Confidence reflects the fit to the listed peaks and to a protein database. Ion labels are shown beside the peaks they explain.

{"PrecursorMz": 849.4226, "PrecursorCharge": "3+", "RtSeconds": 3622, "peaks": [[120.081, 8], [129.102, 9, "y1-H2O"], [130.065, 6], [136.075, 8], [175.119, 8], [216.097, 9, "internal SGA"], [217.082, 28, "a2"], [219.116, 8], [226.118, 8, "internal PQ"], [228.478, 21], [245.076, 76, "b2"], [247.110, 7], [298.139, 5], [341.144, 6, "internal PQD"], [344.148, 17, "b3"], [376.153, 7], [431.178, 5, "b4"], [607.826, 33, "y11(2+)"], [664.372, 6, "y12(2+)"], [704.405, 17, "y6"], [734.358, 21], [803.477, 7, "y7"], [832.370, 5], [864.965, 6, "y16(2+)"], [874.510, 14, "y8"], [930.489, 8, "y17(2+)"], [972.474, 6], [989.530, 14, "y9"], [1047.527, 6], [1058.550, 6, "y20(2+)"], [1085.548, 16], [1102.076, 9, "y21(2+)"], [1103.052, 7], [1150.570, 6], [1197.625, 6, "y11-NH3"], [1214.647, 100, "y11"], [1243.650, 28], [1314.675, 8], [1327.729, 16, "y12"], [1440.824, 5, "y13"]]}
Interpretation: DEVSGAQMNSSLLPQDAVSSNLRK
Conf.: 99%
Modifications: none; Elemental formula: C104H176N32O40S; Calculated monoisotopic mass: 2545.2442 Da; Share of listed intensity explained: 69%; Backbone bonds with an ion: 12 of 23; From protein: Uncharacterized protein C2orf42 (C2orf42, Q9NWW7); Protein positions: 308-331

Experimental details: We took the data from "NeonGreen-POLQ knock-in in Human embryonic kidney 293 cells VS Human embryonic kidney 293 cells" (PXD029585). Origin (species): Homo sapiens. Recorded for this sample: strain: HEK-293T; material: nuclear extract; extract: mNeonGreen-Trap immunoprecipitation. Digest: trypsin. The fragmentation method was HCD, and the measurements were made on Orbitrap Exploris 480.